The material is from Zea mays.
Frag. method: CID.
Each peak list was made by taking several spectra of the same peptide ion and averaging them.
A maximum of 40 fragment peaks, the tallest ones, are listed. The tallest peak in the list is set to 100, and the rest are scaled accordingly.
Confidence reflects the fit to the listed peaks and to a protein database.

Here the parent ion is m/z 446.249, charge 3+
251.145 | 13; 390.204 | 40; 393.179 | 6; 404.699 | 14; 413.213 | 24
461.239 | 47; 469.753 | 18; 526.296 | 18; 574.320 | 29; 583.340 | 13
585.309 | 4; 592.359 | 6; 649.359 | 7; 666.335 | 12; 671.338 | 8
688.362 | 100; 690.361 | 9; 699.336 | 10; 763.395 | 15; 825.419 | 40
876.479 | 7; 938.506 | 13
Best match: GDLILHNLASGAR [very high]
PTMs: none | Backbone bonds with an ion: 7 of 12 | Residues the ladder does not order: G1-L3, S10-R13
Peak identities: 688.362 is y7 | 461.239 is y5 | 825.419 is y8 | 390.204 is y4 | 574.320 is y6 | 413.213 is y8^2+ | 526.296 is y10^2+ | 469.753 is y9^2+ | 763.395 is b7 | 404.699 is y8-NH3^2+ | 938.506 is y9 | 251.145 is internal LH | 671.338 is y7-NH3 | 876.479 is b8 | 649.359 is b6